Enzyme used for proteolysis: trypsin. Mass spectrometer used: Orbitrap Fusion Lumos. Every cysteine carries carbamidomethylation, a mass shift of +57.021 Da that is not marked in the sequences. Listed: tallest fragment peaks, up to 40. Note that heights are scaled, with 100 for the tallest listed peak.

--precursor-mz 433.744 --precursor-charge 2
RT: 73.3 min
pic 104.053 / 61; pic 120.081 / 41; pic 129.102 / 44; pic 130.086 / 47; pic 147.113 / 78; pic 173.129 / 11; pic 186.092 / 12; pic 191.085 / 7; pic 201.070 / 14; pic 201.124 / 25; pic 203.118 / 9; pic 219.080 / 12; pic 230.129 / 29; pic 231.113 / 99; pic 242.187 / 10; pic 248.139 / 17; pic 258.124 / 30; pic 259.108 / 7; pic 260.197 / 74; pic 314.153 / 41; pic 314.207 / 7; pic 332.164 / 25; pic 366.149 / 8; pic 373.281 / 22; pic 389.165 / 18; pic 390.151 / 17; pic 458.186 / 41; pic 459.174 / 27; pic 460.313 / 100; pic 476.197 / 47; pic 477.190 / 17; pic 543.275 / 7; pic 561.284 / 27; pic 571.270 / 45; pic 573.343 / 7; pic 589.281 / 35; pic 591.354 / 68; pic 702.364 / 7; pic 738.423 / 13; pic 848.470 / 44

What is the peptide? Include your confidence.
{"QFMSLLK": "99%"}

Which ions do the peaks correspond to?
104.053: immonium M
120.081: immonium F
129.102: y(1)-H2O
130.086: y(1)-NH3
147.113: y(1)
173.129: internal SL-CO
191.085: internal MS-CO
201.070: internal MS-H2O
201.124: internal SL
219.080: internal MS
242.187: y(2)-H2O
248.139: a(2)
258.124: b(2)-H2O
259.108: b(2)-NH3
260.197: y(2)
314.153: internal MSL-H2O
314.207: internal SLL
332.164: internal MSL
366.149: internal FMS
373.281: y(3)
389.165: b(3)-H2O
390.151: b(3)-NH3
460.313: y(4)
476.197: b(4)-H2O
573.343: y(5)-H2O
589.281: b(5)-H2O
591.354: y(5)
702.364: b(6)-H2O
738.423: y(6)

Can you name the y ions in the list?
y1, y2, y3, y4, y5 and y6.

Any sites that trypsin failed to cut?
No missed sites.